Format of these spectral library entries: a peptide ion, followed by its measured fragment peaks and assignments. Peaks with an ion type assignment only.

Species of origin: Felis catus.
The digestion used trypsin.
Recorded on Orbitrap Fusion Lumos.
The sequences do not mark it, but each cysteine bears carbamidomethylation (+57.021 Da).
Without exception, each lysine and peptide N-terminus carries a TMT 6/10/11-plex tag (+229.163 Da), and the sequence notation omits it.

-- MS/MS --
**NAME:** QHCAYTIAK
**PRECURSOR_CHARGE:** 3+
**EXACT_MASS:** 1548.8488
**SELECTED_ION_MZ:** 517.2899
101.071|3 (Imm-Q), 110.071|12 (Imm-H), 133.043|19 (Imm-C(cam)),
136.076|21 (Imm-Y), 204.080|4 (internal CA-CO), 230.170|57 (tag ion),
232.074|3 (internal CA), 248.147|14 (b2^2), 265.117|3 (internal YT),
298.097|3 (internal HC), 328.163|73 (b3^2), 330.234|3 (a1),
358.229|21 (b1), 363.682|58 (b4^2), 376.276|49 (y1),
445.213|10 (b5^2), 447.313|100 (y2), 467.293|12 (a2),
486.732|36 (b6-H2O^2), 495.288|47 (b2), 495.735|2 (b6^2),
560.397|50 (y3), 627.322|5 (a3), 655.318|16 (b3),
661.445|43 (y4), 698.360|8 (a4), 726.356|24 (b4),
824.507|22 (y5), 861.423|7 (a5), 889.423|6 (b5),
895.545|7 (y6), 972.457|9 (b6-H2O)
ID confidence: confident

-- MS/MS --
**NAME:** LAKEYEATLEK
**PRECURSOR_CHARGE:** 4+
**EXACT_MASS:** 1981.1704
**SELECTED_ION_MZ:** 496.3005
102.055|9 (Imm-E), 136.075|12 (Imm-Y), 187.144|9 (internal TL-CO),
215.138|4 (internal TL), 230.170|21 (tag ion), 243.133|2 (internal LE),
244.157|5 (y2-H2O^2), 315.260|2 (a1), 343.254|5 (b1),
376.275|61 (y1), 386.278|11 (b3^2), 450.799|54 (b4^2),
487.307|16 (y2-H2O), 505.318|87 (y2), 532.330|45 (b5^2),
558.346|3 (internal AKE), 587.845|3 (b6-H2O^2), 596.852|100 (b6^2),
618.400|25 (y3), 632.370|70 (b7^2), 673.889|50 (b8-H2O^2),
682.894|33 (b8^2), 719.450|4 (y4), 739.438|2 (b9^2)
ID confidence: confident

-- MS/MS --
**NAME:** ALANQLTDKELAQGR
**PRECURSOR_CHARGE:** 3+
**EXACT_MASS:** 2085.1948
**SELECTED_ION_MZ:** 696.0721
101.071|10 (Imm-Q), 175.118|24 (y1), 230.170|100 (tag ion),
301.207|19 (b1), 414.292|17 (b2), 485.330|14 (b3),
515.814|67 (y7^2), 544.322|23 (y5), 690.395|33 (precursor-NH3^3),
727.431|29 (b5), 771.948|29 (b10^2), 801.437|16 (y12^2),
893.503|15 (y14^2), 1056.594|25 (b8)
ID confidence: confident

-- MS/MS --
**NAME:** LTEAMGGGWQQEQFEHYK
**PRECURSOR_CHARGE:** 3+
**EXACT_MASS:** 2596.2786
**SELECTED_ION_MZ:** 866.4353
101.071|9 (Imm-Q), 110.071|32 (Imm-H), 120.081|10 (Imm-F),
159.091|57 (Imm-W), 230.170|100 (tag ion), 338.703|28 (y3^2),
376.276|92 (y1), 444.301|16 (b2), 539.340|83 (y2),
573.346|42 (b3), 644.382|29 (b4), 676.398|56 (y3),
775.426|48 (b5), 805.445|21 (y4), 889.464|27 (b7),
946.486|95 (b8), 952.507|35 (y5), 1132.569|23 (b9),
1260.620|21 (b10), 1337.664|17 (y8)
ID confidence: confident